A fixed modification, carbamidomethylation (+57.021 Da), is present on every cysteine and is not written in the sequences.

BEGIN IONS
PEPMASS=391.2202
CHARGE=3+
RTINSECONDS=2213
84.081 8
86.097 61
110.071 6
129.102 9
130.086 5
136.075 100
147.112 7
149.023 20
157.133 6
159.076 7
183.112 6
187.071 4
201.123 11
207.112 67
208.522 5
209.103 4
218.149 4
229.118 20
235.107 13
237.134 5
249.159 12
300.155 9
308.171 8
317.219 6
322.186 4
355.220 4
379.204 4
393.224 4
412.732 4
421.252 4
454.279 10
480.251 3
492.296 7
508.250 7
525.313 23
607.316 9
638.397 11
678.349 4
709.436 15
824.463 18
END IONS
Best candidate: AYLDALAHVAK (99%)
Mods: none; Molecular formula: C54H86N14O15; Calculated monoisotopic mass: 1170.6397 Da; Precursor error: -0.8 ppm; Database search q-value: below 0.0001; Observed mass: 1170.639 Da; Order not fixed by the main ion series: A1-Y2
Identified fragments: 136.08: immonium Y, 207.11: a2, 86.10: immonium L/I, 525.31: y5, 229.12: int. LD, 824.46: y8, 709.44: y7, 235.11: b2, 201.12: y2-NH3, 638.40: y6, 454.28: y4, 129.10: y1-H2O, 300.16: int. LDA, 308.17: int. AHV, 84.08: immonium K-NH3, 147.11: y1, 159.08: int. DA-CO, 110.07: immonium H, 317.22: y3, 130.09: y1-NH3, 237.13: int. HV, 218.15: y2, 412.73: y8++, 322.19: int. LAH, 209.10: int. AH, 393.22: int. ALAH, 355.22: y7++, 187.07: int. DA, 421.25: int. LAHV

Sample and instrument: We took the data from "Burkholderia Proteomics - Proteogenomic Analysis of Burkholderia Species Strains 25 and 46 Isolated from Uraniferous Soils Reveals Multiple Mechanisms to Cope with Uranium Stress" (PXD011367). The sample analysed here came from Burkholderia sp. H5.7(2011). Conditions of this sample: strain: SRS-46; genome: SAMN08567954; material: cells; treatment: untreated (no uranium); dose: 0 µM uranium; time: 1 day; medium: 4 M medium with 0.04% yeast extract. Cleavage enzyme: trypsin. Spectra were acquired on Q Exactive.